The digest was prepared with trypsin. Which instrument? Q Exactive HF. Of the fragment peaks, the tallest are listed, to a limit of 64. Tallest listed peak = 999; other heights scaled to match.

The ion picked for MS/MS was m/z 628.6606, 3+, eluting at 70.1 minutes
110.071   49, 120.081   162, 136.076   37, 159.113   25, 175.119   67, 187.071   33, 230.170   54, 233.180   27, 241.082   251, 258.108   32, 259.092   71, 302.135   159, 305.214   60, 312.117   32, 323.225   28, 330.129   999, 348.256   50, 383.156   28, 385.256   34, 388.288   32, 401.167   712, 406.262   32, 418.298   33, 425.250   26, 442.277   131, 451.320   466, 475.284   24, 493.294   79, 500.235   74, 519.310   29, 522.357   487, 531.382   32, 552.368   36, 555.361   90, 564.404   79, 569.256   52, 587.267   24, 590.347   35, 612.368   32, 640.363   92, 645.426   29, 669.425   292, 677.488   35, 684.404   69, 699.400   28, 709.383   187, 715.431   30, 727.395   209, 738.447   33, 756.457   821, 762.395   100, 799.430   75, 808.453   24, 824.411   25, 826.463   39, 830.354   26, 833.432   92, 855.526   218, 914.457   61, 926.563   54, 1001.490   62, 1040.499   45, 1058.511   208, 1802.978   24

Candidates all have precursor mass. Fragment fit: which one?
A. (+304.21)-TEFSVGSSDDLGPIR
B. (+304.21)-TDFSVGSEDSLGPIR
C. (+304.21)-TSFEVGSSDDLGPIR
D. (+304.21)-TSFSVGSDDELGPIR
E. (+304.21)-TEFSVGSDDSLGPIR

Option D, (+304.21)-TSFSVGSDDELGPIR.

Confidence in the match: 99%
Peak annotations: y1 at 175.12, y3 at 385.26, y4 at 442.28, y5 at 555.36, y6 at 684.40, y7 at 799.43, y8 at 914.46, y9 at 1001.49, y10 at 1058.51, b1 at 406.26, b2 at 493.29, b3 at 640.36, b4 at 727.40, b5 at 826.46, y4-NH3 at 425.25, y10-H2O at 1040.50, b2-H2O at 475.28, b4-H2O at 709.38, b5-H2O at 808.45, a3 at 612.37, a4 at 699.40, imm. F at 120.08, tag ion at 305.21